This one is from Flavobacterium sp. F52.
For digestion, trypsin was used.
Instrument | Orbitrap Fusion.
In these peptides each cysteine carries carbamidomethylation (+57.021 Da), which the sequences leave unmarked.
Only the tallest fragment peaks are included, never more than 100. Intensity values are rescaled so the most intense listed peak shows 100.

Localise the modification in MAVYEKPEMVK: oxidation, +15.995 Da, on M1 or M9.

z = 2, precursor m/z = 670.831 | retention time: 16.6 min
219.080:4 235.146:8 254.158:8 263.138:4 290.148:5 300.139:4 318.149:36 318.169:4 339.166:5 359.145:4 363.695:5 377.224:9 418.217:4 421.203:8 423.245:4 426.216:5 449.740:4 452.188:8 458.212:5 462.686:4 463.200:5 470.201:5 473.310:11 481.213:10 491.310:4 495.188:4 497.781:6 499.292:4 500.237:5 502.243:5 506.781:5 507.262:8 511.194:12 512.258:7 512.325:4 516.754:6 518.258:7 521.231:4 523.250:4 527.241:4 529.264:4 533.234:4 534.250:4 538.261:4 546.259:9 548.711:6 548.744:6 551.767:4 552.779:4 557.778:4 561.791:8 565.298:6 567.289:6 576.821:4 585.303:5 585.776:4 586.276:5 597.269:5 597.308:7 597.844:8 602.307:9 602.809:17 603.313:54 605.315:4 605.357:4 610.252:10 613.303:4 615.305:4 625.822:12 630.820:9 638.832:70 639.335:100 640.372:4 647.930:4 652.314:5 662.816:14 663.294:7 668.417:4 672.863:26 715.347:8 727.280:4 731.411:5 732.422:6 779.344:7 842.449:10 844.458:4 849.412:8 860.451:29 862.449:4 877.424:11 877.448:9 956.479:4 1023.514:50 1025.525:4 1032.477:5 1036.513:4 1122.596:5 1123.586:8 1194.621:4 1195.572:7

The fragment evidence, b3 at 318.149, y5 at 603.313 and y8 at 1023.514, agrees with M1 but not with M9. It sits on M1: M(ox)AVYEKPEMVK.

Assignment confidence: 0.99
What each peak is: 219.08 b2, 290.15 a3, 300.14 b3-H2O, 318.15 b3, 377.22 y3, 463.20 b4-H2O, 481.21 b4, 512.26 y8²⁺, 518.26 int(YEKP), 561.79 y9²⁺, 585.30 y5-H2O, 597.31 y10²⁺, 603.31 y5, 610.25 b5, 638.83 prec-CH4SO²⁺, 639.34 prec-CH4SO²⁺ M+1, 731.41 y6, 842.45 y7-H2O, 860.45 y7, 1023.51 y8, 1122.60 y9